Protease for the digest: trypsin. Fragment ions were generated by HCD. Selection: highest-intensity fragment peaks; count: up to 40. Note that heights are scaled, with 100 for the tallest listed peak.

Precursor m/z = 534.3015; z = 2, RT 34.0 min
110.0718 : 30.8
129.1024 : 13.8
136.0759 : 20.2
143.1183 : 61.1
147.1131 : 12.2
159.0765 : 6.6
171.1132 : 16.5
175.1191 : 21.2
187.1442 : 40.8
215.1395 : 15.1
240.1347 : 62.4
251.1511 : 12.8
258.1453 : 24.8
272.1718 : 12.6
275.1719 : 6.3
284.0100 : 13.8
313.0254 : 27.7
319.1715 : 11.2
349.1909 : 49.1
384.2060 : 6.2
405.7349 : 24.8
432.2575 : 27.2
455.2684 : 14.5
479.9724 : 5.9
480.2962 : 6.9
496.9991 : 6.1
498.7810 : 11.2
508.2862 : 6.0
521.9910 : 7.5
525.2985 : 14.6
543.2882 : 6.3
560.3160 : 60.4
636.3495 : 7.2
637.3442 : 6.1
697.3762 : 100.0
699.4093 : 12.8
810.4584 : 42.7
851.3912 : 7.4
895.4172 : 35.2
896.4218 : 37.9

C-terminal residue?
Residue: arginine (R).

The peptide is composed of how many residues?
The peptide is 10 residues long.

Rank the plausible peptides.
ASVLHQLGSR (prob. 99%)

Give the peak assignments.
  697.38 y6
  240.13 b3-H2O
  143.12 int. LG-CO
  560.32 y5
  349.19 y6++
  810.46 y7
  110.07 Imm-H
  432.26 y4
  258.15 b3
  405.73 y7++
  175.12 y1
  171.11 int. LG
  525.30 parent-H2O++
  455.27 y8++
  251.15 int. LH
  319.17 y3
  498.78 y9++
  636.35 b6
  480.30 a5
  159.08 b2
  543.29 y5-NH3
  508.29 b5

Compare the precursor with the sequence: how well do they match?
The deviation from the calculated m/z of 534.3014 is +0.1 ppm.

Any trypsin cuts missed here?
Zero.

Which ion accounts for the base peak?
m/z 697.3762 represents y6, namely the last 6 residues (HQLGSR), charge 1+.

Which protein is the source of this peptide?
Mitogen-activated protein kinase 15 (MAPK15, Q8TD08), residues 251 to 260.